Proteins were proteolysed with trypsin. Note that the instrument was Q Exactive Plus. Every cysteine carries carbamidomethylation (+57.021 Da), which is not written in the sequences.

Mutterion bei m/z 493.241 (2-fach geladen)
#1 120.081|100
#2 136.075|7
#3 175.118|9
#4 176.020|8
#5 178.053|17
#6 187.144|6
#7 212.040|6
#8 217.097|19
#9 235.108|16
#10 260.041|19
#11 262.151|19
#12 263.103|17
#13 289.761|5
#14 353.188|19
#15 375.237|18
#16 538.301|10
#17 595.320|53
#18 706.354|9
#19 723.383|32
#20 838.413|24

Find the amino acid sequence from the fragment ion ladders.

The precursor ion at m/z 493.241 carries charge 2+, so its neutral mass is 984.467 Da.

y ladder, read from the C-terminal end, beginning with water plus a proton (19.018):
y1 175.118: +156.100 = R
y2 262.151: +87.033 = S
y3 375.237: +113.086 = L/I
y4 538.301: +163.064 = Y
y5 595.320: +57.019 = G
y6 723.383: +128.063 = Q
y7 838.413: +115.030 = D
From the last y ion to the whole peptide (MH+): 147.06 = F

Peptide: FDQGYISR | calculated mass: 984.466 Da. The ladders do not distinguish L from I.

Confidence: firm, 99%
Labelled peaks:
Imm-F: 120.081
Imm-Y: 136.075
y1: 175.118
a2: 235.108
y2: 262.151
b2: 263.103
y6-H2O 2+: 353.188
y3: 375.237
y4: 538.301
y5: 595.320
y6-NH3: 706.354
y6: 723.383
y7: 838.413